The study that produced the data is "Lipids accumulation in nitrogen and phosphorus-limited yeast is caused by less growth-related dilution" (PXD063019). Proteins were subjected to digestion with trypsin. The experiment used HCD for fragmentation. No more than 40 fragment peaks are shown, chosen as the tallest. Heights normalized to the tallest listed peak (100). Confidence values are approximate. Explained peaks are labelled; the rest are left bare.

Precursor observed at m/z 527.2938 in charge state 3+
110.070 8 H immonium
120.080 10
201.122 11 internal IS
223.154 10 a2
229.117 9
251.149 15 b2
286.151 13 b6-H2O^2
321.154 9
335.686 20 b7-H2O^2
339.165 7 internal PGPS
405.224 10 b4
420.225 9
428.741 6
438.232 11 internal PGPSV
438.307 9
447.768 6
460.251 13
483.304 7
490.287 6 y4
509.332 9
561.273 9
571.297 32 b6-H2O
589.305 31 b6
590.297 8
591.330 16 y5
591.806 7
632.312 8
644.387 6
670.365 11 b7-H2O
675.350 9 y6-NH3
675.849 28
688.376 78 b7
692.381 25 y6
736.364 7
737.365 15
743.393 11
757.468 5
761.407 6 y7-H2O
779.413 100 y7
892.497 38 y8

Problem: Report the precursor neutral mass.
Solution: The calculation (m/z − 1.00728) × 3 returns 1578.860 Da.

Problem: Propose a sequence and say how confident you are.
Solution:
1. HIPGPSVISTTTIEK - firm

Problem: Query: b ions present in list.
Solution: b2, b4, b6 and b7.

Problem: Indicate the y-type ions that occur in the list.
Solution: y4, y5, y6, y7 and y8.

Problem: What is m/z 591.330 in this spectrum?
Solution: Peak at m/z 591.330, assigned y5: the last 5 residues (TTIEK), charge 1+.

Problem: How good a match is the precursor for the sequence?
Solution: Calc. m/z 527.2945, error -1.4 ppm.